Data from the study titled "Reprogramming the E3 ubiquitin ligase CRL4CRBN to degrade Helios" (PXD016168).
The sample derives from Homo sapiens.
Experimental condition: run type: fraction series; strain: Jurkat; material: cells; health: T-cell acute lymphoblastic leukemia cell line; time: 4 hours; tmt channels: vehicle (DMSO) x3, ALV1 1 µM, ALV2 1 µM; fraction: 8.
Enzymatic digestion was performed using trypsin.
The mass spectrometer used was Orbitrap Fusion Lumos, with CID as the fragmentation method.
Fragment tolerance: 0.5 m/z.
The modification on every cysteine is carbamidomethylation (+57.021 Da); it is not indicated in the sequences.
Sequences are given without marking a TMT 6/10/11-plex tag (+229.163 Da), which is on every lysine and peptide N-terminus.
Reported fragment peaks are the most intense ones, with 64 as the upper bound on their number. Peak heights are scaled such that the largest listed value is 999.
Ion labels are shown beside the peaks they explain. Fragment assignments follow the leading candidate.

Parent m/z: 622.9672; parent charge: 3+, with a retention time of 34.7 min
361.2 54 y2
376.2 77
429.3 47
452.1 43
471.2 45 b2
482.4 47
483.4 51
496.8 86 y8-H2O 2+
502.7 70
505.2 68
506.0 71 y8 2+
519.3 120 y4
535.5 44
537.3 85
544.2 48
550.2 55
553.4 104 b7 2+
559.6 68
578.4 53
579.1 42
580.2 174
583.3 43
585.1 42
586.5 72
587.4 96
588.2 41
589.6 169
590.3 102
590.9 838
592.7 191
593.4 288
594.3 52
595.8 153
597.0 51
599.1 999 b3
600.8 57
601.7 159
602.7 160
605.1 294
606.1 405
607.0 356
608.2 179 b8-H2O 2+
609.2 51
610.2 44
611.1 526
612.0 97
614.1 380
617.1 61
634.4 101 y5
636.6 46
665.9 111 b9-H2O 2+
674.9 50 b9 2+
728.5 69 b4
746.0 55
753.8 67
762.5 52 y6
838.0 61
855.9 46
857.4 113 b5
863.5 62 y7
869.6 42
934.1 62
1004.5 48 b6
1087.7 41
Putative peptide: QIQEEM[Oxidation]TQDGTWR
Posterior probability: 99%
Calculated monoisotopic mass: 1865.8781 Da
Precursor mass error: +0.9 ppm
Intensity explained: 27%
Bonds covered: 9 of 12
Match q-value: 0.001
Source protein: Cell division cycle-associated protein 4 (CDCA4, Q9BXL8)
Taxon: Homo sapiens
Residues whose order the peaks leave open: Q1-I2, G10-T11, W12-R13